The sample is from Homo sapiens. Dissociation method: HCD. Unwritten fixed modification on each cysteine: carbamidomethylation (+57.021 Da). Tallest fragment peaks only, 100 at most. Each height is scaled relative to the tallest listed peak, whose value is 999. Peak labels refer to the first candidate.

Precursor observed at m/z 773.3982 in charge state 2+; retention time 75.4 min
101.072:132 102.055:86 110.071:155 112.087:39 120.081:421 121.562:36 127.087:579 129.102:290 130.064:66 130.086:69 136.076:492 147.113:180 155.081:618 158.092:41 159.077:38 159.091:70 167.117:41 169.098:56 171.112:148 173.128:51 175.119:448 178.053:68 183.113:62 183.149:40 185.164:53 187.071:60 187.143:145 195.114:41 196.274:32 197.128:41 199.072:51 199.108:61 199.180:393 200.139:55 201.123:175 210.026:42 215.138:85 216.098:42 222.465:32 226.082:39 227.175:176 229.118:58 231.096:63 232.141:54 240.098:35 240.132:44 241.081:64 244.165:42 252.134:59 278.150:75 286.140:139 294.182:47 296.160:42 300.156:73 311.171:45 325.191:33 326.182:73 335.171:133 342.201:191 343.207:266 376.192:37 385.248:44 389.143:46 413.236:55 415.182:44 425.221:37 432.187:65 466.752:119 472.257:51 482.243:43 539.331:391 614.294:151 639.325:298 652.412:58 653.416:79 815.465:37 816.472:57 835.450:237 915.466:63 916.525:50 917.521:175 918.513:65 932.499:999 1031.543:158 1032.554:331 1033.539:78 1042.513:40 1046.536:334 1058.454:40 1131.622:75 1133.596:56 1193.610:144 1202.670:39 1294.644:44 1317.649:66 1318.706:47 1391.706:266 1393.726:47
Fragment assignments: y1 = 175.12, y2 = 232.14, y5 = 639.33, y7 = 835.45, y8 = 932.50, y8^2 = 466.75, y9 = 1046.54, y10 = 1193.61, y12 = 1391.71, b2 = 155.08, b3 = 252.13, b6 = 614.29, y1-NH3 = 158.09, y8-NH3 = 915.47, b4-H2O = 335.17, b5-H2O = 482.24, a2 = 127.09, PP-CO internal = 167.12, PT-CO internal = 171.11, PP internal = 195.11, PV internal = 197.13, PT internal = 199.11, PPT-H2O internal = 278.15, PPV internal = 294.18, PPT internal = 296.16, Imm-R-NH3 = 112.09, Imm-F = 120.08, Imm-Y = 136.08
What it could be: {"GPPTFNPPVPYFGR": "secure, 99%"}
Mods: none
Molecular formula: C75H104N18O18
Theoretical neutral mass: 1544.7776 Da
Mass error: +2.7 ppm
Matched intensity: 49%
Bonds covered: 9 of 13